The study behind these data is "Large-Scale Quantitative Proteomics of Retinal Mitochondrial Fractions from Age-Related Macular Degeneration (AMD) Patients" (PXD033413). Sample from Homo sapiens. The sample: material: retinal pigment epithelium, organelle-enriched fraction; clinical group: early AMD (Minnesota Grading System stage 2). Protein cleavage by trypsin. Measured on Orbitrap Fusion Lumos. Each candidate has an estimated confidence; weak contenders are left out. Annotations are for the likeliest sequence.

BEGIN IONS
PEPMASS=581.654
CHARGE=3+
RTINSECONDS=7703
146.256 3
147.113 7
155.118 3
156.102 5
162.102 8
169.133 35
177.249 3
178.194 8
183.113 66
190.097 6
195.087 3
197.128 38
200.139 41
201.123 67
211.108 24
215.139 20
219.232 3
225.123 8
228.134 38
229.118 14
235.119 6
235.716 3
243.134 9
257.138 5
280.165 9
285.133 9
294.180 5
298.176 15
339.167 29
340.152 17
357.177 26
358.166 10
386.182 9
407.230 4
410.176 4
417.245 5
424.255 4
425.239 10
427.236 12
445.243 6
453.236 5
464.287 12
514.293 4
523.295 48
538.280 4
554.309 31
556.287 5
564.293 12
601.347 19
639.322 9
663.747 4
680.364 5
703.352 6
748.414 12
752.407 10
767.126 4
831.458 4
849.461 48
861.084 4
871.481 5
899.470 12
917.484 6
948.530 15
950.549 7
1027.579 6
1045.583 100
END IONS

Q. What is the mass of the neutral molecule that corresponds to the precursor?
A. The neutral mass is 1741.940 Da, from (m/z − 1.00728) × 3.

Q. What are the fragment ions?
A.
ion	m/z
y1 +K	147.113
y2 +F	294.180
y4 +GL	464.287
y5 +H	601.347
y6 +F	748.414
y7 +T	849.461
y8 +V	948.530
y9 +P	1045.583
y9(2+)	523.295
b2 +EV	229.118
y7-18	831.458
y9-18	1027.579
y9-18(2+)	514.293
b2-18	211.108
b3-18	340.152
b4-18	453.236
b6-18	680.364
a2	201.123
int PV-28	169.133
int HG	195.087
int PV	197.128
int IN-28	200.139
int EI-28	215.139
int EI-18	225.123
int IN	228.134
int EI	243.134
int FH-28	257.138
int PVT-18	280.165
int FH	285.133
int PVT	298.176
int EIN-18	339.167
int EIN	357.177
int TFH	386.182
int NIPV	424.255
int PVTF	445.243
int PVTFHG	639.322

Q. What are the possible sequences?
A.
1. EVEINIPVTFHGLFK - 0.99

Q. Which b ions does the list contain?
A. b2.